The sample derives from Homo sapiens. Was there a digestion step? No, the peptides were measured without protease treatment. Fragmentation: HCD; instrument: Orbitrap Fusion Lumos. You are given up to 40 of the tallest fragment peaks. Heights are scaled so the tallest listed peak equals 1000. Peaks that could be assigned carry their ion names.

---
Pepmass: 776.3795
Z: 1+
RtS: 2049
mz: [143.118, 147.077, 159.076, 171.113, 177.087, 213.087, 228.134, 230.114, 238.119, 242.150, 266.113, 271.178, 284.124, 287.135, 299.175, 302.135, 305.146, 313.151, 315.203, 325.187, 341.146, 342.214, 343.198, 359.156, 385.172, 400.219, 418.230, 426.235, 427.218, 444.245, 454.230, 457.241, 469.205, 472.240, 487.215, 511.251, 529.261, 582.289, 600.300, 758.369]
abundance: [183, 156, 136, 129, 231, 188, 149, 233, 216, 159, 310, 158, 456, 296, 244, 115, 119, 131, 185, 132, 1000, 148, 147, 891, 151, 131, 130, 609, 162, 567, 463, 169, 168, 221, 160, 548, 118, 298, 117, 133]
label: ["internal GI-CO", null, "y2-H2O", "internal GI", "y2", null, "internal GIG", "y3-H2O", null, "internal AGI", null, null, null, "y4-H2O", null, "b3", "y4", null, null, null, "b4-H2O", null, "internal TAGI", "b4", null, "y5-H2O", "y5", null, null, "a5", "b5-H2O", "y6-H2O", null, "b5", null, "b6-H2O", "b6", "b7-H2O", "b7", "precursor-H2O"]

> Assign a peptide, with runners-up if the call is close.
ETAGIGASA
Chance of being right: 0.99
Close rivals: none close

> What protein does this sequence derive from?
Nicotinamide phosphoribosyltransferase (NAMPT, P43490), residues 202 to 210.

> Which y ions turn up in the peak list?
y2, y4 and y5.